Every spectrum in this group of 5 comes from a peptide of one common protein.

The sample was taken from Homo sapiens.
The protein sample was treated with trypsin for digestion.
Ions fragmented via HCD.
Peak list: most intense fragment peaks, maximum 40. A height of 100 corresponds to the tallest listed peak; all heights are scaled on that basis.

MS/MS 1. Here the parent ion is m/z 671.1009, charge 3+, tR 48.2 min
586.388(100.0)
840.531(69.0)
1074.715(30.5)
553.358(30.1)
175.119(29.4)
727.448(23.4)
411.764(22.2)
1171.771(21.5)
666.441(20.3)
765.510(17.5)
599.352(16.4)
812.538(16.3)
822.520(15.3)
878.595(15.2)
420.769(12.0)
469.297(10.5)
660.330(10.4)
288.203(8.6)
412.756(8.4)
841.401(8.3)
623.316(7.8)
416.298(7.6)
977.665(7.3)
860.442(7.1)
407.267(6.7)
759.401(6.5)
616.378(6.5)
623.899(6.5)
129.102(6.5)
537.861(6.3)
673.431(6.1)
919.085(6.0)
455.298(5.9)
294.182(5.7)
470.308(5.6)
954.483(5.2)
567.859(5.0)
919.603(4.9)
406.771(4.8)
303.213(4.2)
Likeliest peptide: RVTLEKLPPVLVLHLKR (confidence 99%)
Fragment annotation: 175.119 is y1 | 294.182 is internal PPV | 303.213 is y2 | 407.267 is internal LPPV | 411.764 is b7-H2O²⁺ | 416.298 is y3 | 420.769 is b7²⁺ | 469.297 is b8²⁺ | 470.308 is b4 | 537.861 is y9²⁺ | 553.358 is y4 | 586.388 is y10²⁺ | 599.352 is b5 | 623.899 is b11²⁺ | 666.441 is y5 | 673.431 is b12²⁺ | 727.448 is b6 | 765.510 is y6 | 812.538 is a7 | 822.520 is b7-H2O | 840.531 is b7 | 878.595 is y7 | 919.085 is b16²⁺ | 977.665 is y8 | 1074.715 is y9 | 1171.771 is y10

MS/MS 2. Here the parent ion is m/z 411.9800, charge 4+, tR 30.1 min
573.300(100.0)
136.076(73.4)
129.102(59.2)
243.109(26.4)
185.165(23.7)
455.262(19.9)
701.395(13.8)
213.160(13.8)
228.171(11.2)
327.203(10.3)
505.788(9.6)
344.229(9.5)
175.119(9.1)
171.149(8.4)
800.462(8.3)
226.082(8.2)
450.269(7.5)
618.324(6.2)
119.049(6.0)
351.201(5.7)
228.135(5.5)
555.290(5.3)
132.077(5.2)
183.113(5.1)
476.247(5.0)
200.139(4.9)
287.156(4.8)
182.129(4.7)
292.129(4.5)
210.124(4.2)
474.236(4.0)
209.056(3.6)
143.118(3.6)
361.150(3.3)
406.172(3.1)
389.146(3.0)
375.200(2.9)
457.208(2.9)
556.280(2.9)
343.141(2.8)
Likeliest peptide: VINQYQVVKPTAER (confidence 99%)
Fragment annotation: 136.076 is imm(Y) | 175.119 is y1 | 185.165 is a2 | 200.139 is internal IN-CO | 213.160 is b2 | 228.135 is internal IN | 228.171 is internal VK | 243.109 is internal NQ | 287.156 is y5²⁺ | 292.129 is internal QY | 327.203 is b3 | 351.201 is y6²⁺ | 375.200 is y3 | 406.172 is internal NQY | 450.269 is y8²⁺ | 455.262 is b4 | 476.247 is y4 | 505.788 is y9-NH3²⁺ | 555.290 is y5-H2O | 573.300 is y5 | 618.324 is b5 | 701.395 is y6 | 800.462 is y7

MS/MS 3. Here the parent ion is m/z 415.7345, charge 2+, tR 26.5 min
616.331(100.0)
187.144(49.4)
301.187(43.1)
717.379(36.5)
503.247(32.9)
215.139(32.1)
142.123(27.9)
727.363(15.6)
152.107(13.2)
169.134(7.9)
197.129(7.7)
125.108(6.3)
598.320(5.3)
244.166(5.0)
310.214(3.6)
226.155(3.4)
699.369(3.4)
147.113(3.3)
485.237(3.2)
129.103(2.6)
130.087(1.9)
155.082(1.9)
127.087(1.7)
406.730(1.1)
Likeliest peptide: LTISN(+0.98)GPK (confidence 99%)
Fragment annotation: 127.087 is internal GP-CO | 129.103 is y1-H2O | 130.087 is y1-NH3 | 147.113 is y1 | 155.082 is internal GP | 187.144 is a2 | 197.129 is b2-H2O | 215.139 is b2 | 226.155 is y2-H2O | 244.166 is y2 | 301.187 is y3 | 310.214 is b3-H2O | 406.730 is precursor-H2O²⁺ | 485.237 is y5-H2O | 503.247 is y5 | 598.320 is y6-H2O | 616.331 is y6 | 699.369 is y7-H2O | 717.379 is y7

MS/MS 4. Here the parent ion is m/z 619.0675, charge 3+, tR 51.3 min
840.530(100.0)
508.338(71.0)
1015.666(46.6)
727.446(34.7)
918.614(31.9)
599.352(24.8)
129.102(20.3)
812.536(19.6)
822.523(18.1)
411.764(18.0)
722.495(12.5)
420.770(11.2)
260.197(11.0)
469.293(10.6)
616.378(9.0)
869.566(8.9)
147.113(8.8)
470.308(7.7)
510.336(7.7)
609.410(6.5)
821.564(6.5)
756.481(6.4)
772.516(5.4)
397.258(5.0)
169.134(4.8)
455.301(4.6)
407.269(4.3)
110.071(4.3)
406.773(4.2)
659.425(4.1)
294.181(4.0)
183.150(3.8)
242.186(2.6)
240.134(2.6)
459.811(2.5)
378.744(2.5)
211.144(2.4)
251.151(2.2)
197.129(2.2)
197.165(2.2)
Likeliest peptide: RVTLEKLPPVLVLHLK (confidence 99%)
Fragment annotation: 110.071 is imm(H) | 129.102 is y1-H2O | 147.113 is y1 | 169.134 is internal PV-CO | 183.150 is internal LP-CO | 197.129 is internal PV | 211.144 is internal LP | 242.186 is y2-H2O | 251.151 is internal LH | 260.197 is y2 | 294.181 is internal PPV | 397.258 is y3 | 411.764 is b7-H2O²⁺ | 420.770 is b7²⁺ | 459.811 is y8²⁺ | 469.293 is b8²⁺ | 470.308 is b4 | 508.338 is y9²⁺ | 510.336 is y4 | 599.352 is b5 | 609.410 is y5 | 659.425 is internal PVLVLH | 722.495 is y6 | 727.446 is b6 | 812.536 is a7 | 821.564 is y7 | 822.523 is b7-H2O | 840.530 is b7 | 918.614 is y8 | 1015.666 is y9

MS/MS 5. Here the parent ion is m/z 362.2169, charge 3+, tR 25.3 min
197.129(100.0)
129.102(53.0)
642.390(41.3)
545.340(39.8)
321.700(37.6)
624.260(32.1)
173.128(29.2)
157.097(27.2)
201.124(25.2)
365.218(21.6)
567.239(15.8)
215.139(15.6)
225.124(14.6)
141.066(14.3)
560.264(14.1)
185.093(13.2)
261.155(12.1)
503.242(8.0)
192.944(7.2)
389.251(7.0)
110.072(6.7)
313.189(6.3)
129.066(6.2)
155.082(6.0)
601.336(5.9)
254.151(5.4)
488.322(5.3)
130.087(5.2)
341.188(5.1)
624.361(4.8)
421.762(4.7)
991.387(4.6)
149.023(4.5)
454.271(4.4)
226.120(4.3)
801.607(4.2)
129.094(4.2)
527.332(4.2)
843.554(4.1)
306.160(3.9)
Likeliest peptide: ELLSPGVKNK (confidence 99%)
Fragment annotation: 129.102 is y1-H2O | 130.087 is y1-NH3 | 215.139 is a2 | 225.124 is b2-H2O | 254.151 is internal PGV | 261.155 is y2 | 313.189 is y6-NH3²⁺ | 321.700 is y6²⁺ | 365.218 is y7²⁺ | 389.251 is y3 | 421.762 is y8²⁺ | 488.322 is y4 | 545.340 is y5 | 642.390 is y6

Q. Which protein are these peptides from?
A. Ubiquitin carboxyl-terminal hydrolase 10 (USP10, Q14694).

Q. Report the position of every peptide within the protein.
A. LTISNGPK (553-560), RVTLEKLPPVLVLHLK (672-687), RVTLEKLPPVLVLHLKR (672-688), ELLSPGVKNK (715-724), VINQYQVVKPTAER (772-785).

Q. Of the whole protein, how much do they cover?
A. Together they cover 49 out of 798 residues (6%).